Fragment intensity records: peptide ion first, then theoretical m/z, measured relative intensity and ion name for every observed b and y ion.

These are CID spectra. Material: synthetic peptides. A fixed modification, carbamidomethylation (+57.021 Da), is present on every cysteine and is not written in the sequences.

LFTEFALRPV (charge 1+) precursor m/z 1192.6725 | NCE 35
371.240 1 y_3
491.250 2 b_4
555.361 4 y_5
638.318 3 b_5
702.430 43 y_6
709.356 8 b_6
822.440 7 b_7
831.472 3 y_7
932.520 3 y_8
978.541 100 b_8
1075.594 8 b_9
1079.588 4 y_9

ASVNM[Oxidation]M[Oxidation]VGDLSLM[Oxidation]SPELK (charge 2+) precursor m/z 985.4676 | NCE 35
372.188 1 b_4
486.292 20 y_4
519.223 4 b_5
573.324 31 y_5
574.797 9 y_10^2
603.308 1 y_11^2
652.842 4 y_12^2
666.259 7 b_6
720.360 29 y_6
765.327 14 b_7
799.877 14 y_14^2
822.348 2 b_8
833.444 27 y_7
856.899 24 y_15^2
906.433 18 y_16^2
920.476 67 y_8
937.375 20 b_9
949.949 6 y_17^2
1033.560 41 y_9
1050.459 14 b_10
1137.491 4 b_11
1148.587 16 y_10
1205.608 100 y_11
1250.576 7 b_12
1304.677 26 y_12
1397.611 14 b_13
1451.712 14 y_13
1484.643 14 b_14
1581.696 2 b_15
1598.747 7 y_14
1710.738 3 b_16
1823.822 5 b_17

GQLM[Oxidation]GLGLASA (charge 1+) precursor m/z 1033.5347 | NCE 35
446.207 2 b_4
503.228 1 b_5
531.314 3 y_6
588.335 15 y_7
616.312 20 b_6
673.334 10 b_7
735.371 10 y_8
786.418 53 b_8
848.455 16 y_9
857.455 100 b_9
944.487 64 b_10

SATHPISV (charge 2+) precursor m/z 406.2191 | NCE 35
118.086 3 y_1
159.076 12 b_2
205.118 25 y_2
347.680 7 b_7^2
397.183 100 b_4
415.255 8 y_4
552.314 2 y_5
607.320 38 b_6
653.362 28 y_6
694.352 31 b_7